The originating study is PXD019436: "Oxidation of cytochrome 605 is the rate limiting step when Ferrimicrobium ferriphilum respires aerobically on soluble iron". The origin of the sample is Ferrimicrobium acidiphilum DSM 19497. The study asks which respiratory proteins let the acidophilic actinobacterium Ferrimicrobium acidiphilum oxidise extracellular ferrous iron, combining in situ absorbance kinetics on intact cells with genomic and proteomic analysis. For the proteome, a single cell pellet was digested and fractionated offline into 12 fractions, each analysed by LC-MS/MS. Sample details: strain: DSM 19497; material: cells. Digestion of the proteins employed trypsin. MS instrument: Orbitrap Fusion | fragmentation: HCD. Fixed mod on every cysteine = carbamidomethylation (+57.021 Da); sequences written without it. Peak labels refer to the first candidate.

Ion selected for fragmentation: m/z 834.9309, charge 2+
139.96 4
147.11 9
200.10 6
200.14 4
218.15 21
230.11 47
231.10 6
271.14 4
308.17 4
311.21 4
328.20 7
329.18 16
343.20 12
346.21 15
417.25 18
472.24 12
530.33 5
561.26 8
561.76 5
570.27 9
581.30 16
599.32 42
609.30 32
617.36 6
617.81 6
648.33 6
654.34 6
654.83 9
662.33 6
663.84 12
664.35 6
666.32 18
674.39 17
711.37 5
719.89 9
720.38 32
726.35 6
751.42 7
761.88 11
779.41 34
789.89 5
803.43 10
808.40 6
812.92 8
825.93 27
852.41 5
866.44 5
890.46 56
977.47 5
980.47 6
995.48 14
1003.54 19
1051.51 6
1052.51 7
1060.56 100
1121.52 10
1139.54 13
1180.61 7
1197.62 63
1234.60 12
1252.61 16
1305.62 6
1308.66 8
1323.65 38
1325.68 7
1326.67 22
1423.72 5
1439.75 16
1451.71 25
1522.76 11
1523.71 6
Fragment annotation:
- 147.11: y1 +K
- 218.15: y2 +A
- 346.21: y3 +Q
- 417.25: y4 +A
- 530.33: y5 +L
- 617.36: y6 +S
- 674.39: y7 +G
- 803.43: y8 +E
- 890.46: y9 +S
- 1003.54: y10 +I
- 1060.56: y11 +G
- 1197.62: y12 +H
- 599.32: y12^2+
- 1326.67: y13 +Q(+0.98)
- 663.84: y13^2+
- 1439.75: y14 +I
- 720.38: y14^2+
- 230.11: b2 +TQ
- 343.20: b3 +I
- 472.24: b4 +Q(+0.98)
- 609.30: b5 +H
- 666.32: b6 +G
- 779.41: b7 +I
- 866.44: b8 +S
- 995.48: b9 +E
- 1052.51: b10 +G
- 1139.54: b11 +S
- 570.27: b11^2+
- 1252.61: b12 +L
- 1323.65: b13 +A
- 662.33: b13^2+
- 1451.71: b14 +Q
- 726.35: b14^2+
- 1522.76: b15 +A
- 761.88: b15^2+
- 200.14: y2-H2O
- 328.20: y3-H2O
- 329.18: y3-NH3
- 1180.61: y12-NH3
- 1308.66: y13-H2O
- 654.83: y13-H2O^2+
- 711.37: y14-H2O^2+
- 977.47: b9-H2O
- 1121.52: b11-H2O
- 561.26: b11-H2O^2+
- 561.76: b11-NH3^2+
- 1234.60: b12-H2O
- 617.81: b12-H2O^2+
- 581.30: a5
- 1423.72: a14
- 825.93: precursor-H2O^2+
- 200.10: internal-AQ
- 271.14: internal-AQA
- 308.17: internal-HGI
Top hit: TQIQ(+0.98)HGISEGSLAQAK [high]
Modified residues: deamidation on Q4 | Matched intensity: 90% | From protein: Serine/threonine phosphatase stp (stp2, A0A0D8FTE3) | Organism: Ferrimicrobium acidiphilum | Observed mass: 1667.847 Da | Order not shown by the fragments: T1-Q2